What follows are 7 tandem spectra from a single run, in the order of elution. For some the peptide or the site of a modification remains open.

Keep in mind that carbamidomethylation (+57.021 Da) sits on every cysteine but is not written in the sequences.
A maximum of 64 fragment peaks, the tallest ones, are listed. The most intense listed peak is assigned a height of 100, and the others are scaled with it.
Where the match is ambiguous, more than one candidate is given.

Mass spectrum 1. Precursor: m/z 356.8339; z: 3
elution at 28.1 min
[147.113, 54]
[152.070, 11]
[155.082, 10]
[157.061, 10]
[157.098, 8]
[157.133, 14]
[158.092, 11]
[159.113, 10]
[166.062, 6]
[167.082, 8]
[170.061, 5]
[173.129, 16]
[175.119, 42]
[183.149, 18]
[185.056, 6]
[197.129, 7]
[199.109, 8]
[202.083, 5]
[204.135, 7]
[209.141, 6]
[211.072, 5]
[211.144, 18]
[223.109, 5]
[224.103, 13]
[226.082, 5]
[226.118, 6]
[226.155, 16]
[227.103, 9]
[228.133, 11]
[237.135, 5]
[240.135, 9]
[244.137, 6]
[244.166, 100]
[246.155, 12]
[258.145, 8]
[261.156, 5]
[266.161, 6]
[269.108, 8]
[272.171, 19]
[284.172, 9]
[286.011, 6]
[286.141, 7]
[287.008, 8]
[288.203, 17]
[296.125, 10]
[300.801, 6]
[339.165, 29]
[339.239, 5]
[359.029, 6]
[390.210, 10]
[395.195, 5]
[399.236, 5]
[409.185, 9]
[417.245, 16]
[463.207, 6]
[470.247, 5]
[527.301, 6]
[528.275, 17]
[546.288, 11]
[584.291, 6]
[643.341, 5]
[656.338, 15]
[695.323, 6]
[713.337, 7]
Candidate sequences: {"SNGPENWHK": "very likely, 90%"}
Molecular formula: C46H65N15O15 | Intensity explained: 14% | Bonds covered: 6 of 8 | Order taken from the database: S1-N2, G3-P4
Labelled peaks:
[147.113, 54] "y1"
[152.070, 11] "n/a"
[155.082, 10] "n/a"
[157.061, 10] "n/a"
[157.098, 8] "n/a"
[157.133, 14] "n/a"
[158.092, 11] "n/a"
[159.113, 10] "n/a"
[166.062, 6] "n/a"
[167.082, 8] "n/a"
[170.061, 5] "n/a"
[173.129, 16] "n/a"
[175.119, 42] "n/a"
[183.149, 18] "n/a"
[185.056, 6] "b2-17"
[197.129, 7] "n/a"
[199.109, 8] "n/a"
[202.083, 5] "b2"
[204.135, 7] "n/a"
[209.141, 6] "n/a"
[211.072, 5] "n/a"
[211.144, 18] "n/a"
[223.109, 5] "n/a"
[224.103, 13] "n/a"
[226.082, 5] "n/a"
[226.118, 6] "n/a"
[226.155, 16] "n/a"
[227.103, 9] "n/a"
[228.133, 11] "n/a"
[237.135, 5] "n/a"
[240.135, 9] "n/a"
[244.137, 6] "n/a"
[244.166, 100] "n/a"
[246.155, 12] "n/a"
[258.145, 8] "n/a"
[261.156, 5] "n/a"
[266.161, 6] "y2-18"
[269.108, 8] "n/a"
[272.171, 19] "n/a"
[284.172, 9] "y2"
[286.011, 6] "n/a"
[286.141, 7] "n/a"
[287.008, 8] "n/a"
[288.203, 17] "n/a"
[296.125, 10] "n/a"
[300.801, 6] "n/a"
[339.165, 29] "n/a"
[339.239, 5] "n/a"
[359.029, 6] "n/a"
[390.210, 10] "n/a"
[395.195, 5] "n/a"
[399.236, 5] "n/a"
[409.185, 9] "n/a"
[417.245, 16] "n/a"
[463.207, 6] "n/a"
[470.247, 5] "y3"
[527.301, 6] "n/a"
[528.275, 17] "n/a"
[546.288, 11] "n/a"
[584.291, 6] "y4"
[643.341, 5] "n/a"
[656.338, 15] "n/a"
[695.323, 6] "y5-18"
[713.337, 7] "y5"

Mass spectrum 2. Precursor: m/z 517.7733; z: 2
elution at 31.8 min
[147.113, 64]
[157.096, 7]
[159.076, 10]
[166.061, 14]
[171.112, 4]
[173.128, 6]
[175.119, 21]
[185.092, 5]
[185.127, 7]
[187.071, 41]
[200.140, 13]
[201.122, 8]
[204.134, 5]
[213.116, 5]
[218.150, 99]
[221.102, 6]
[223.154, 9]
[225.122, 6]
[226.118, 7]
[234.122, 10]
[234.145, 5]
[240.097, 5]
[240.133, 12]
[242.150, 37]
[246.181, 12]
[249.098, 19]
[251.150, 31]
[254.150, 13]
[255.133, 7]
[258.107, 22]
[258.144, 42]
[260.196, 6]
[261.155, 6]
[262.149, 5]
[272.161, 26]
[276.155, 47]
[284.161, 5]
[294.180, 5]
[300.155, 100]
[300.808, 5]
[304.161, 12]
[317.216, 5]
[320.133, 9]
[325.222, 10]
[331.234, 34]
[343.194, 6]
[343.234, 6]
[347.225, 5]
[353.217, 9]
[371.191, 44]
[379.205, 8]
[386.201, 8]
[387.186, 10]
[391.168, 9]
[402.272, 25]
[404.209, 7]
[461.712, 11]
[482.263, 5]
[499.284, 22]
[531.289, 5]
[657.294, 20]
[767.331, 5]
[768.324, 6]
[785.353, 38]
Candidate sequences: {"[-17.0265]-QHAALAAQNK": "likely, 70%", "GLSEDVSISK": "long shot, 5%"}
More than one peptide fits the precursor and some of the fragments.
Labelled peaks under the best match:
[147.113, 64] "y1"
[157.096, 7] "n/a"
[159.076, 10] "n/a"
[166.061, 14] "n/a"
[171.112, 4] "n/a"
[173.128, 6] "n/a"
[175.119, 21] "n/a"
[185.092, 5] "n/a"
[185.127, 7] "n/a"
[187.071, 41] "n/a"
[200.140, 13] "n/a"
[201.122, 8] "n/a"
[204.134, 5] "n/a"
[213.116, 5] "n/a"
[218.150, 99] "n/a"
[221.102, 6] "a2"
[223.154, 9] "n/a"
[225.122, 6] "n/a"
[226.118, 7] "n/a"
[234.122, 10] "n/a"
[234.145, 5] "n/a"
[240.097, 5] "n/a"
[240.133, 12] "n/a"
[242.150, 37] "n/a"
[246.181, 12] "n/a"
[249.098, 19] "b2"
[251.150, 31] "n/a"
[254.150, 13] "n/a"
[255.133, 7] "n/a"
[258.107, 22] "n/a"
[258.144, 42] "n/a"
[260.196, 6] "n/a"
[261.155, 6] "y2"
[262.149, 5] "n/a"
[272.161, 26] "n/a"
[276.155, 47] "n/a"
[284.161, 5] "n/a"
[294.180, 5] "n/a"
[300.155, 100] "n/a"
[300.808, 5] "n/a"
[304.161, 12] "n/a"
[317.216, 5] "n/a"
[320.133, 9] "b3"
[325.222, 10] "n/a"
[331.234, 34] "n/a"
[343.194, 6] "n/a"
[343.234, 6] "n/a"
[347.225, 5] "n/a"
[353.217, 9] "n/a"
[371.191, 44] "n/a"
[379.205, 8] "n/a"
[386.201, 8] "n/a"
[387.186, 10] "n/a"
[391.168, 9] "b4"
[402.272, 25] "n/a"
[404.209, 7] "n/a"
[461.712, 11] "n/a"
[482.263, 5] "n/a"
[499.284, 22] "n/a"
[531.289, 5] "y5"
[657.294, 20] "n/a"
[767.331, 5] "n/a"
[768.324, 6] "n/a"
[785.353, 38] "n/a"

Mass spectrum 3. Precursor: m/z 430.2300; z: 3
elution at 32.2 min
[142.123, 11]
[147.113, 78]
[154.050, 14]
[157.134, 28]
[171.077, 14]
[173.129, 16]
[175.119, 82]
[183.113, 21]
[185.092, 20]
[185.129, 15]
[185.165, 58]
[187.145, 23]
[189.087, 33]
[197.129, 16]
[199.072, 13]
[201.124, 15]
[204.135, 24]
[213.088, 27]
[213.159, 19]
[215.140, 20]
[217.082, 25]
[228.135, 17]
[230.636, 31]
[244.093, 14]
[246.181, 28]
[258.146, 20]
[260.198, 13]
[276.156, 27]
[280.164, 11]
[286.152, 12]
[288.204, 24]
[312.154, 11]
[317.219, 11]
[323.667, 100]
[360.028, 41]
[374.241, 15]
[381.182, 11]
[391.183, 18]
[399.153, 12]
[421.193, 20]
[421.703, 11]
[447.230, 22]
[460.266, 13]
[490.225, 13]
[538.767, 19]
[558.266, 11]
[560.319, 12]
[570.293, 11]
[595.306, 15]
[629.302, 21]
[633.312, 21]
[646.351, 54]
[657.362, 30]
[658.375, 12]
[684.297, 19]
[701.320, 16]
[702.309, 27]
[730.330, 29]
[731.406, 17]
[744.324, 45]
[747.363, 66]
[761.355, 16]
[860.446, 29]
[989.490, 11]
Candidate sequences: {"VLSEEDKNNIK": "near certain, 99%"}
Molecular formula: C54H93N15O21 | Intensity explained: 18% | Bonds covered: 8 of 10 | Order taken from the database: D6-N8
Labelled peaks:
[142.123, 11] "n/a"
[147.113, 78] "y1"
[154.050, 14] "n/a"
[157.134, 28] "n/a"
[171.077, 14] "n/a"
[173.129, 16] "n/a"
[175.119, 82] "n/a"
[183.113, 21] "n/a"
[185.092, 20] "n/a"
[185.129, 15] "n/a"
[185.165, 58] "a2"
[187.145, 23] "n/a"
[189.087, 33] "n/a"
[197.129, 16] "n/a"
[199.072, 13] "n/a"
[201.124, 15] "n/a"
[204.135, 24] "n/a"
[213.088, 27] "n/a"
[213.159, 19] "b2"
[215.140, 20] "n/a"
[217.082, 25] "n/a"
[228.135, 17] "n/a"
[230.636, 31] "n/a"
[244.093, 14] "n/a"
[246.181, 28] "n/a"
[258.146, 20] "n/a"
[260.198, 13] "y2"
[276.156, 27] "n/a"
[280.164, 11] "n/a"
[286.152, 12] "n/a"
[288.204, 24] "n/a"
[312.154, 11] "n/a"
[317.219, 11] "n/a"
[323.667, 100] "n/a"
[360.028, 41] "n/a"
[374.241, 15] "y3"
[381.182, 11] "n/a"
[391.183, 18] "n/a"
[399.153, 12] "n/a"
[421.193, 20] "n/a"
[421.703, 11] "n/a"
[447.230, 22] "n/a"
[460.266, 13] "n/a"
[490.225, 13] "n/a"
[538.767, 19] "y9^2"
[558.266, 11] "n/a"
[560.319, 12] "n/a"
[570.293, 11] "n/a"
[595.306, 15] "y10^2"
[629.302, 21] "n/a"
[633.312, 21] "n/a"
[646.351, 54] "n/a"
[657.362, 30] "n/a"
[658.375, 12] "n/a"
[684.297, 19] "n/a"
[701.320, 16] "n/a"
[702.309, 27] "n/a"
[730.330, 29] "n/a"
[731.406, 17] "y6"
[744.324, 45] "n/a"
[747.363, 66] "n/a"
[761.355, 16] "n/a"
[860.446, 29] "y7"
[989.490, 11] "y8"

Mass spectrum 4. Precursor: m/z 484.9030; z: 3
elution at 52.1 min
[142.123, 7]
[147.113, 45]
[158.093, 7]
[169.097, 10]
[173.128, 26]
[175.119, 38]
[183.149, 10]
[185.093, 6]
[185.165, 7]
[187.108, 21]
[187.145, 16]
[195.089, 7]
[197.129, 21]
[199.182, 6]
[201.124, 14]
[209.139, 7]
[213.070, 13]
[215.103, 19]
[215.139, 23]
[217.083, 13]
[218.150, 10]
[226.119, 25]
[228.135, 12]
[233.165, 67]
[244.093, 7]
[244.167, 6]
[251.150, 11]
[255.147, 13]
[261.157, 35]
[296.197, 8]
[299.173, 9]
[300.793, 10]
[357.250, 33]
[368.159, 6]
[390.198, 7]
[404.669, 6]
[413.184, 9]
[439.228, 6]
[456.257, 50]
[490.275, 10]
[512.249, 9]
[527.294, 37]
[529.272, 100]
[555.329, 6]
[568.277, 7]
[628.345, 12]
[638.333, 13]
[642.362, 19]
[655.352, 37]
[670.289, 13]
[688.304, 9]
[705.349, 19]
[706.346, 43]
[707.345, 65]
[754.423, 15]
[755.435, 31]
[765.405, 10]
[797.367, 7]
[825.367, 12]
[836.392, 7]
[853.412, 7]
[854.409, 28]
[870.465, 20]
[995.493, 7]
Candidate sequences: {"CPSITEHVPQER": "very likely, 90%"}
Molecular formula: C60H97N19O21S | Intensity explained: 21% | Bonds covered: 5 of 11 | Order taken from the database: C1-I4, T5-E6, P9-E11
Labelled peaks:
[142.123, 7] "n/a"
[147.113, 45] "n/a"
[158.093, 7] "y1-17"
[169.097, 10] "n/a"
[173.128, 26] "n/a"
[175.119, 38] "y1"
[183.149, 10] "n/a"
[185.093, 6] "n/a"
[185.165, 7] "n/a"
[187.108, 21] "n/a"
[187.145, 16] "n/a"
[195.089, 7] "n/a"
[197.129, 21] "n/a"
[199.182, 6] "n/a"
[201.124, 14] "n/a"
[209.139, 7] "n/a"
[213.070, 13] "n/a"
[215.103, 19] "n/a"
[215.139, 23] "n/a"
[217.083, 13] "n/a"
[218.150, 10] "n/a"
[226.119, 25] "n/a"
[228.135, 12] "n/a"
[233.165, 67] "n/a"
[244.093, 7] "n/a"
[244.167, 6] "n/a"
[251.150, 11] "n/a"
[255.147, 13] "n/a"
[261.157, 35] "n/a"
[296.197, 8] "n/a"
[299.173, 9] "n/a"
[300.793, 10] "n/a"
[357.250, 33] "n/a"
[368.159, 6] "n/a"
[390.198, 7] "n/a"
[404.669, 6] "n/a"
[413.184, 9] "b7^2"
[439.228, 6] "n/a"
[456.257, 50] "n/a"
[490.275, 10] "n/a"
[512.249, 9] "y4-17"
[527.294, 37] "n/a"
[529.272, 100] "y4"
[555.329, 6] "n/a"
[568.277, 7] "n/a"
[628.345, 12] "y5"
[638.333, 13] "y11-17^2"
[642.362, 19] "n/a"
[655.352, 37] "n/a"
[670.289, 13] "b6-18"
[688.304, 9] "b6"
[705.349, 19] "n/a"
[706.346, 43] "n/a"
[707.345, 65] "n/a"
[754.423, 15] "n/a"
[755.435, 31] "n/a"
[765.405, 10] "y6"
[797.367, 7] "a7"
[825.367, 12] "b7"
[836.392, 7] "n/a"
[853.412, 7] "n/a"
[854.409, 28] "n/a"
[870.465, 20] "n/a"
[995.493, 7] "y8"
Probable second peptide in the scan: LTVQAPPSR (2+, m/z 484.78): b2 215.14, y4 456.26, y5 527.29, y6 655.35, y7 754.42

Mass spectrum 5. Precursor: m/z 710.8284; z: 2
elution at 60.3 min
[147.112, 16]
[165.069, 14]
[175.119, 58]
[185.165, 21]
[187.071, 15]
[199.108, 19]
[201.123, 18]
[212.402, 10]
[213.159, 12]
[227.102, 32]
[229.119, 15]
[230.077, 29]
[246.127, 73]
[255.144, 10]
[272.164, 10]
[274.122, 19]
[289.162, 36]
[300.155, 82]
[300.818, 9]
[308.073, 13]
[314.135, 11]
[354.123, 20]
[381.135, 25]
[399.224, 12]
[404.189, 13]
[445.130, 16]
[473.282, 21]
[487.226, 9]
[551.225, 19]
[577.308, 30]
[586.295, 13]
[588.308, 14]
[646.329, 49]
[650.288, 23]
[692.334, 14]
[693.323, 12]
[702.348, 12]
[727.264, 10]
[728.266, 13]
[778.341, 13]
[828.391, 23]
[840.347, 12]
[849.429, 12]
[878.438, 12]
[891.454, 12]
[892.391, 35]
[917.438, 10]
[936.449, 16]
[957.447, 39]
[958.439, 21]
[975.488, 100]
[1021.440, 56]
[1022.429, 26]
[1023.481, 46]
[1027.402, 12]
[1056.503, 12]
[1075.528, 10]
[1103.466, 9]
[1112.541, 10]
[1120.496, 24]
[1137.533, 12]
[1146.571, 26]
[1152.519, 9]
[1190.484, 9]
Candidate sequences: {"GNPESSFNDANLR": "near certain, 99%"}
Molecular formula: C58H89N19O23 | Intensity explained: 15% | Bonds covered: 8 of 12 | Order taken from the database: G1-P3, A10-L12
Labelled peaks:
[147.112, 16] "n/a"
[165.069, 14] "n/a"
[175.119, 58] "y1"
[185.165, 21] "n/a"
[187.071, 15] "n/a"
[199.108, 19] "n/a"
[201.123, 18] "n/a"
[212.402, 10] "n/a"
[213.159, 12] "n/a"
[227.102, 32] "n/a"
[229.119, 15] "n/a"
[230.077, 29] "n/a"
[246.127, 73] "n/a"
[255.144, 10] "n/a"
[272.164, 10] "n/a"
[274.122, 19] "n/a"
[289.162, 36] "n/a"
[300.155, 82] "n/a"
[300.818, 9] "n/a"
[308.073, 13] "n/a"
[314.135, 11] "n/a"
[354.123, 20] "n/a"
[381.135, 25] "b4-17"
[399.224, 12] "n/a"
[404.189, 13] "n/a"
[445.130, 16] "n/a"
[473.282, 21] "y4"
[487.226, 9] "n/a"
[551.225, 19] "n/a"
[577.308, 30] "n/a"
[586.295, 13] "n/a"
[588.308, 14] "y5"
[646.329, 49] "n/a"
[650.288, 23] "n/a"
[692.334, 14] "n/a"
[693.323, 12] "n/a"
[702.348, 12] "y6"
[727.264, 10] "n/a"
[728.266, 13] "n/a"
[778.341, 13] "n/a"
[828.391, 23] "n/a"
[840.347, 12] "n/a"
[849.429, 12] "y7"
[878.438, 12] "n/a"
[891.454, 12] "n/a"
[892.391, 35] "n/a"
[917.438, 10] "n/a"
[936.449, 16] "y8"
[957.447, 39] "n/a"
[958.439, 21] "n/a"
[975.488, 100] "n/a"
[1021.440, 56] "n/a"
[1022.429, 26] "n/a"
[1023.481, 46] "y9"
[1027.402, 12] "n/a"
[1056.503, 12] "n/a"
[1075.528, 10] "n/a"
[1103.466, 9] "n/a"
[1112.541, 10] "n/a"
[1120.496, 24] "n/a"
[1137.533, 12] "n/a"
[1146.571, 26] "n/a"
[1152.519, 9] "y10"
[1190.484, 9] "n/a"
Probable second peptide in the scan: ADIVENQVM[+15.9949]DNR (2+, m/z 710.33): b2 187.07, y2 289.16, b3 300.16, b4 399.22, y3 404.19, y4 551.23, y5 650.29, y7 892.39, y8 1021.44, y9 1120.50

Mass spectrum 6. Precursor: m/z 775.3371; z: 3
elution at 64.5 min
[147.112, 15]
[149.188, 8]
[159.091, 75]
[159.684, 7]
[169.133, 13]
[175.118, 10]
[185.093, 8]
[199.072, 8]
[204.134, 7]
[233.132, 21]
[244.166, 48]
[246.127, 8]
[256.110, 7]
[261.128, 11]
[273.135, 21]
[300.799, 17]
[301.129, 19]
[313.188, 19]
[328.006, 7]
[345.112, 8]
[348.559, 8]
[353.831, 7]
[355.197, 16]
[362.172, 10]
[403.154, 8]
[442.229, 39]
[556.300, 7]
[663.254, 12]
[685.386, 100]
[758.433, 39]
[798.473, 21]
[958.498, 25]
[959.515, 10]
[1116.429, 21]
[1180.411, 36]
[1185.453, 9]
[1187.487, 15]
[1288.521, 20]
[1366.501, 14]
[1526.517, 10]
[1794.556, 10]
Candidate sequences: {"HYQM[+15.9949]SSEADDWCIPSKEPK": "very likely, 90%"}
Molecular formula: C99H146N26O35S2 | Intensity explained: 62% | Bonds covered: 8 of 18 | Order taken from the database: H1-Y2, Q3-S5, S6-D10, P14-E17
Labelled peaks:
[147.112, 15] "y1"
[149.188, 8] "n/a"
[159.091, 75] "imm. W"
[159.684, 7] "n/a"
[169.133, 13] "n/a"
[175.118, 10] "n/a"
[185.093, 8] "internal PS"
[199.072, 8] "n/a"
[204.134, 7] "n/a"
[233.132, 21] "n/a"
[244.166, 48] "y2"
[246.127, 8] "n/a"
[256.110, 7] "n/a"
[261.128, 11] "n/a"
[273.135, 21] "a2"
[300.799, 17] "n/a"
[301.129, 19] "b2"
[313.188, 19] "internal PSK"
[328.006, 7] "n/a"
[345.112, 8] "n/a"
[348.559, 8] "n/a"
[353.831, 7] "n/a"
[355.197, 16] "y3-18"
[362.172, 10] "n/a"
[403.154, 8] "n/a"
[442.229, 39] "internal PSKE"
[556.300, 7] "n/a"
[663.254, 12] "b5"
[685.386, 100] "y6"
[758.433, 39] "n/a"
[798.473, 21] "y7"
[958.498, 25] "y8"
[959.515, 10] "n/a"
[1116.429, 21] "n/a"
[1180.411, 36] "b10"
[1185.453, 9] "n/a"
[1187.487, 15] "n/a"
[1288.521, 20] "n/a"
[1366.501, 14] "b11"
[1526.517, 10] "b12"
[1794.556, 10] "n/a"

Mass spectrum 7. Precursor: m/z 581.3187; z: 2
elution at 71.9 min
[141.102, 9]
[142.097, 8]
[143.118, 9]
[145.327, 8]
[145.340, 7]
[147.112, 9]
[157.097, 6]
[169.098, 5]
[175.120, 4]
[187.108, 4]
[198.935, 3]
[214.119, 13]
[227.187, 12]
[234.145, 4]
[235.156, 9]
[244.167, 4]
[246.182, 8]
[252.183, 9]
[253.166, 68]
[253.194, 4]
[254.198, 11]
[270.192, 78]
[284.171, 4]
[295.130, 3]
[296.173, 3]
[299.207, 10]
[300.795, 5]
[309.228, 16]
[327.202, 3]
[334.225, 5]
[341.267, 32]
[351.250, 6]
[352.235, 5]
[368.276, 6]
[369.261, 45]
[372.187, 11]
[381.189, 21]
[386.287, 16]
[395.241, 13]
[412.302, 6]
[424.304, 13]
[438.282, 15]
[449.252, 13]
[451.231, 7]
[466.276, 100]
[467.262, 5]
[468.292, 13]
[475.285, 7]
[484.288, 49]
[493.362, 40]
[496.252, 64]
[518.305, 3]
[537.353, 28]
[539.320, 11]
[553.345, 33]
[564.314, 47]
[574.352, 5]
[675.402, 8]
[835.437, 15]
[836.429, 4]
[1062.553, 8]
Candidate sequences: {"VGGICTVIQSK": "very likely, 90%"}
Molecular formula: C49H88N14O16S | Intensity explained: 9% | Bonds covered: 9 of 10 | Order taken from the database: I8-Q9
Labelled peaks:
[141.102, 9] "n/a"
[142.097, 8] "n/a"
[143.118, 9] "n/a"
[145.327, 8] "n/a"
[145.340, 7] "n/a"
[147.112, 9] "y1"
[157.097, 6] "b2"
[169.098, 5] "n/a"
[175.120, 4] "n/a"
[187.108, 4] "n/a"
[198.935, 3] "n/a"
[214.119, 13] "b3"
[227.187, 12] "n/a"
[234.145, 4] "y2"
[235.156, 9] "n/a"
[244.167, 4] "n/a"
[246.182, 8] "n/a"
[252.183, 9] "n/a"
[253.166, 68] "n/a"
[253.194, 4] "n/a"
[254.198, 11] "n/a"
[270.192, 78] "n/a"
[284.171, 4] "n/a"
[295.130, 3] "n/a"
[296.173, 3] "n/a"
[299.207, 10] "a4"
[300.795, 5] "n/a"
[309.228, 16] "n/a"
[327.202, 3] "b4"
[334.225, 5] "n/a"
[341.267, 32] "n/a"
[351.250, 6] "n/a"
[352.235, 5] "n/a"
[368.276, 6] "n/a"
[369.261, 45] "n/a"
[372.187, 11] "n/a"
[381.189, 21] "n/a"
[386.287, 16] "n/a"
[395.241, 13] "n/a"
[412.302, 6] "n/a"
[424.304, 13] "n/a"
[438.282, 15] "n/a"
[449.252, 13] "n/a"
[451.231, 7] "n/a"
[466.276, 100] "n/a"
[467.262, 5] "n/a"
[468.292, 13] "n/a"
[475.285, 7] "y4"
[484.288, 49] "n/a"
[493.362, 40] "n/a"
[496.252, 64] "n/a"
[518.305, 3] "n/a"
[537.353, 28] "n/a"
[539.320, 11] "n/a"
[553.345, 33] "n/a"
[564.314, 47] "n/a"
[574.352, 5] "y5"
[675.402, 8] "y6"
[835.437, 15] "y7"
[836.429, 4] "n/a"
[1062.553, 8] "y10"

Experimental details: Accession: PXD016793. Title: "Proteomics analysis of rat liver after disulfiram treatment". The sample was taken from Rattus norvegicus. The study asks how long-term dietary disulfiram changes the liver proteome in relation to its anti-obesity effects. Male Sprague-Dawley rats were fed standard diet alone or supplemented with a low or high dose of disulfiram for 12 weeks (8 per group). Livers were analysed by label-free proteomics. Conditions of this sample: strain: Sprague-Dawley; material: liver; treatment: disulfiram; dose: 100 mg/kg body weight; medium: standard diet; time: 12 weeks. The digesting enzyme was trypsin. Instrument: Q Exactive (fragmentation by HCD).